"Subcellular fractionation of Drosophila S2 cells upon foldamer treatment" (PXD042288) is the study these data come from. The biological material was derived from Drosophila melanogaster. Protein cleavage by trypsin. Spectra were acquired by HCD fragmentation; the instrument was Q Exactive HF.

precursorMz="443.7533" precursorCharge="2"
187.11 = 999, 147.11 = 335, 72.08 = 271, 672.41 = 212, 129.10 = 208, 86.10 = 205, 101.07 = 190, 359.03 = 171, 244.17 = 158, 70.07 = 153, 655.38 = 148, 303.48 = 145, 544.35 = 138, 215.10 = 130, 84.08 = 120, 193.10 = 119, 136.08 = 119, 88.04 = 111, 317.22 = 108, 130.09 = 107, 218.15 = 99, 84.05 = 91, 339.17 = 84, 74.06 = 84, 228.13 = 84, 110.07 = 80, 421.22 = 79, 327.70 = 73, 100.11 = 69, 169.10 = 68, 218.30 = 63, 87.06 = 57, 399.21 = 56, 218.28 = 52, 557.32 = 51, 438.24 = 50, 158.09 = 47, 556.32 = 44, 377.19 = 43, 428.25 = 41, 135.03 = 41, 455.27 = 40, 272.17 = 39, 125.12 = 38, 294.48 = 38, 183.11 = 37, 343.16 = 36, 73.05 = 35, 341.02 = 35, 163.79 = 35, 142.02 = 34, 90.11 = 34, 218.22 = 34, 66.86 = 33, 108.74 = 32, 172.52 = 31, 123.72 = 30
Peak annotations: {"72.08": "Imm-V", "84.05": "Imm-Q-NH3", "84.08": "Imm-K-NH3", "88.04": "a1", "101.07": "Imm-Q", "129.10": "y1-H2O", "130.09": "y1-NH3", "147.11": "y1", "187.11": "a2", "215.10": "b2", "218.15": "y2", "228.13": "int(VQ)", "317.22": "y3", "343.16": "b3", "428.25": "y4-NH3", "544.35": "y5", "655.38": "y6-NH3", "672.41": "y6"}
Top candidate: DVQVQVAK
Probability: 0.99
Also possible: none found
PTMs: none
Elemental formula: C38H67N11O13
Share of listed intensity explained: 57%
Bonds covered: 5 of 7
From protein: Thioredoxin-related transmembrane protein 1 (Dmel\CG5554, A0A0B4LHC9)